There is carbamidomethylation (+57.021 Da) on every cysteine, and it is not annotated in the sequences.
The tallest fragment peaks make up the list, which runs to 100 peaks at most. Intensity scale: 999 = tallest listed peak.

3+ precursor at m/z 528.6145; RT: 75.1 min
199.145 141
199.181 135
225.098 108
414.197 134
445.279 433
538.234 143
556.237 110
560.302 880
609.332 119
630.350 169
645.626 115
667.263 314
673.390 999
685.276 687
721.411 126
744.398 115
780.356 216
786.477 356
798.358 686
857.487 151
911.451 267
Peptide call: SHTETELLLDAGGLK
Probability: 0.99
PTMs: none; Chemical formula: C68H114N18O25; Calculated monoisotopic mass: 1582.8203 Da; Error: +0.9 ppm; Matched intensity: 81%; Cleavages seen: 7 of 14; Source protein: Uncharacterized protein (RvY_13017, A0A1D1VQI6); Protein's organism: Ramazzottius varieornatus; Order not fixed by the main ion series: S1-H2, T3-T5, A11-K15
Fragment matches:
  225.10 b2
  445.28 y5
  538.23 b5-H2O
  556.24 b5
  560.30 y6
  667.26 b6-H2O
  673.39 y7
  685.28 b6
  780.36 b7-H2O
  786.48 y8
  798.36 b7
  911.45 b8

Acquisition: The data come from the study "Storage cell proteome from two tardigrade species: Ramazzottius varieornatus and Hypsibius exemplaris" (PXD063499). Species listed for the study: Ramazzottius varieornatus and Hypsibius exemplaris. Two tardigrade species with different desiccation tolerance were compared by proteomics of their isolated storage cells, aiming to identify protein differences that could explain the tolerance disparity. Storage cells were isolated from starved adult animals of each species. Digested with trypsin. MS/MS on Orbitrap Exploris 480, fragmentation by HCD.